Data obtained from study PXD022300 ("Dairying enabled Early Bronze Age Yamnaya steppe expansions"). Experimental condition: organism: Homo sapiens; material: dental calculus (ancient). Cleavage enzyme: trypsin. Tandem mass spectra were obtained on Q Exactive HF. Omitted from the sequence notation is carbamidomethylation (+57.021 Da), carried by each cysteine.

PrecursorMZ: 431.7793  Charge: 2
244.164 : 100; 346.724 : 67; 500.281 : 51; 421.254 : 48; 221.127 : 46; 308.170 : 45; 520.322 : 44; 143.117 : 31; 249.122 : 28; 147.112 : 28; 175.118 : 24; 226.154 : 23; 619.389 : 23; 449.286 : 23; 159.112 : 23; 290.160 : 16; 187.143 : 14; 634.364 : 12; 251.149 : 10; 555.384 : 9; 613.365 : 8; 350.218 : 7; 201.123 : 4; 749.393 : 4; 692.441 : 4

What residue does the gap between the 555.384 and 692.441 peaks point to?
The gap amounts to 137.057; the matching residue is histidine (H) at residue mass 137.059.

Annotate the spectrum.
a2 = 143.117, y1 = 147.112, y2-H2O = 226.154, y2 = 244.164, internal IH = 251.149, b3-H2O = 290.160, b3 = 308.170, y6^2+ = 346.724, internal HIV = 350.218, b4 = 421.254, internal HIVV = 449.286, b5 = 520.322, y5 = 555.384, b6 = 619.389, y6 = 692.441

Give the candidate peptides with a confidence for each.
{"GIHIVVPK": 0.99}

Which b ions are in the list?
b3, b4, b5 and b6.

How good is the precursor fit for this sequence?
Theoretical m/z 431.7791; mass error +0.5 ppm.

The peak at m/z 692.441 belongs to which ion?
Ion: y6. m/z: 692.441. Corresponds to the last 6 residues (HIVVPK), charge 1+.